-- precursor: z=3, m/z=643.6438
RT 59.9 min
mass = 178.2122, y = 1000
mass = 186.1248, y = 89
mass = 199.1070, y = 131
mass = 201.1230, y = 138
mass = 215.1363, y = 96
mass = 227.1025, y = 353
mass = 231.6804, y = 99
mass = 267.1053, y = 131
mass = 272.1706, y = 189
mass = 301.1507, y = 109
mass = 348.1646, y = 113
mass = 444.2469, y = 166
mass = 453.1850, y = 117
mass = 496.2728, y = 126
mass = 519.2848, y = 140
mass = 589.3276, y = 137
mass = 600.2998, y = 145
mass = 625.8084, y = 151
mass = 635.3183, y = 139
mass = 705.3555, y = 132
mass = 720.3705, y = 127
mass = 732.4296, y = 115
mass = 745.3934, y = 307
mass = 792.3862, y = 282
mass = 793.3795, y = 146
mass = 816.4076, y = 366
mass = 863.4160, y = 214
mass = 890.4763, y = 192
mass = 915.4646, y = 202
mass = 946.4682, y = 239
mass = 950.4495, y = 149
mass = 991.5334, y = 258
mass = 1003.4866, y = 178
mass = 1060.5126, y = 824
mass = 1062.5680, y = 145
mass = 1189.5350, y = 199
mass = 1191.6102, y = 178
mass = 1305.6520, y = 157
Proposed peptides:
1. HEWIGK(gg)NSASWALC(cam)R: 0.90
Modifications: a diglycine remnant of ubiquitin on K6 and carbamidomethylation on C14; Molecular formula: C84H125N27O24S; Calculated monoisotopic mass: 1927.9111 Da; Precursor error: -0.8 ppm; Share of listed intensity explained: 13%; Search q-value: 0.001; Protein's organism: Homo sapiens; Residues whose order the peaks leave open: H1-E2, I4-N7, W11-R15
Peak annotations:
- b2, 267.1053
- b3, 453.1850
- y5, 705.3555
- y6, 792.3862
- y7, 863.4160
- y8, 950.4495

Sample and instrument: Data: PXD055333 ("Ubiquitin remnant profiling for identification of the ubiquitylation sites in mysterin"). The sample was prepared from Homo sapiens. Experimental condition: strain: HEK293T; material: cells; genotype: mysterin wild type overexpression; extract: K-ε-GG ubiquitin remnant peptide enrichment. Digestion was done with trypsin. Instrument used: Orbitrap Fusion Lumos. Fragmentation used: HCD.